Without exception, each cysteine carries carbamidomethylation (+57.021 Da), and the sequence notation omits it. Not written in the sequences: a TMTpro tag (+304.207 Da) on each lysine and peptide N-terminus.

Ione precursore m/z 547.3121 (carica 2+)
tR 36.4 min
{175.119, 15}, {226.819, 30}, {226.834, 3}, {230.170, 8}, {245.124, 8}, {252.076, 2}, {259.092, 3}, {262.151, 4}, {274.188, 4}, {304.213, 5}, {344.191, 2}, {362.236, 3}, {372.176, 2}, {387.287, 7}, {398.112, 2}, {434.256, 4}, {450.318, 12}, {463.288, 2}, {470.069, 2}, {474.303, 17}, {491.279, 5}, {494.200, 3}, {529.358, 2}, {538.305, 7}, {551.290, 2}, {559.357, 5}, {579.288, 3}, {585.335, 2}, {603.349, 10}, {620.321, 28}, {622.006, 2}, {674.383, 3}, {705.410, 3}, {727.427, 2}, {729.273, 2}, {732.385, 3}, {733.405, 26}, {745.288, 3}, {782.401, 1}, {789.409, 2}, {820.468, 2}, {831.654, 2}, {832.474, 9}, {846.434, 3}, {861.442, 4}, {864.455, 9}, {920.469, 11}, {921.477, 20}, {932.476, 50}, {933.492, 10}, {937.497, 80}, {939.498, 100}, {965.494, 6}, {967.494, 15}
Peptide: GEEIVSR
Reliability: more likely than not, 65%
Close rivals: GEELVSR - less likely, 35%
The I/L forms fit the peaks equally well.
Neutral mass: 1092.610 Da
Annotated peaks, taking the likeliest candidate:
mz,ion
620.321,b3
733.405,b4
474.303,y4
175.119,y1
603.349,y5
832.474,b5
245.124,y2-NH3
538.305,precursor-H2O++
491.279,b2
262.151,y2
705.410,a4
362.236,b1
732.385,y6
585.335,y5-H2O
344.191,y3-NH3
463.288,a2
372.176,int EEI

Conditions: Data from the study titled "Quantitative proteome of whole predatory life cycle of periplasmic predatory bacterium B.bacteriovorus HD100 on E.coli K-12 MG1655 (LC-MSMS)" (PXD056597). Sample from Bdellovibrio bacteriovorus HD100. Experimental condition: strain: HD100 and K-12 MG1655; material: cell pellet; genotype: wild type; medium: Ca/HEPES buffer. Enzyme: trypsin. Measured on Orbitrap Fusion Lumos.